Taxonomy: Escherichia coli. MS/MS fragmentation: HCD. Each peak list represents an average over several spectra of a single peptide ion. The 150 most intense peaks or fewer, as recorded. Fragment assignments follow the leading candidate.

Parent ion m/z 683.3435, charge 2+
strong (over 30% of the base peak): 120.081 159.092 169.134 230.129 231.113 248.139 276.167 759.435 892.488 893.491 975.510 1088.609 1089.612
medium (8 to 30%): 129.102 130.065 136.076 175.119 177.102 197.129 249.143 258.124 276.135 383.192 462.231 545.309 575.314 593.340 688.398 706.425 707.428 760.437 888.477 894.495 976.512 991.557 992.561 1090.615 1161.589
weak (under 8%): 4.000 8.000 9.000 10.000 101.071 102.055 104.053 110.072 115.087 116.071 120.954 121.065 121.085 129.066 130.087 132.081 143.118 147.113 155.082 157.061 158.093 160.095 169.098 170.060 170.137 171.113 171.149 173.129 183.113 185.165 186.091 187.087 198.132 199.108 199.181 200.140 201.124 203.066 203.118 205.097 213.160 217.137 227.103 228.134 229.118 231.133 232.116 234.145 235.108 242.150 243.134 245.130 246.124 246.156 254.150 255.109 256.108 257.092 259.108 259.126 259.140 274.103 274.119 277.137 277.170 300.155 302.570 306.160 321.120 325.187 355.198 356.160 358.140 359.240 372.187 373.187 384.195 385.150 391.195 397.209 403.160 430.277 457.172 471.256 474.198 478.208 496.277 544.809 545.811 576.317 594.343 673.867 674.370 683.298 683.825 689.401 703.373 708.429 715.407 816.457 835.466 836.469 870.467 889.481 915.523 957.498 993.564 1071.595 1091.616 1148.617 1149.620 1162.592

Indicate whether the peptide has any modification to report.
Modifications to report: none.

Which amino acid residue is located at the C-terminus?
R = arginine.

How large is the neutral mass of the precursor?
Take the m/z, subtract 1.00728, multiply what remains by 2, and you get 1364.672 Da.

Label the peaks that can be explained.
y1 +R at 175.12, y2 +T at 276.17, y3 +D at 391.20, y4 +A at 462.23, y5 +L at 575.31, y6 +L at 688.40, y7 +A at 759.44, y8 +E at 888.48, y10 +WS at 1161.59, b2 +GF at 205.10, b4 +WS at 478.21, y1-NH3 at 158.09, y2-NH3 at 259.14, y3-H2O at 373.19, y8-H2O at 870.47, b2-H2O at 187.09, a2 at 177.10, internal LAD at 300.16, internal WSE-H2O at 385.15, internal WSE at 403.16, internal WSEA at 474.20, immonium E at 102.06, immonium F at 120.08, immonium W at 159.09, immonium F iso1 at 121.09, immonium W iso1 at 160.10, y2 iso1 at 277.17, y5 iso1 at 576.32, y6 iso1 at 689.40, y7 iso1 at 760.44, y8 iso1 at 889.48, y10 iso1 at 1162.59

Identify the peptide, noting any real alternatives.
GFWSEALLADTR
How sure: confident

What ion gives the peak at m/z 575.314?
The identity of the m/z 575.314 peak is y5: the last 5 residues (LADTR), charge 1+.

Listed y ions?
y1, y2, y3, y4, y5, y6, y7, y8 and y10.

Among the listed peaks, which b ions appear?
b2 and b4.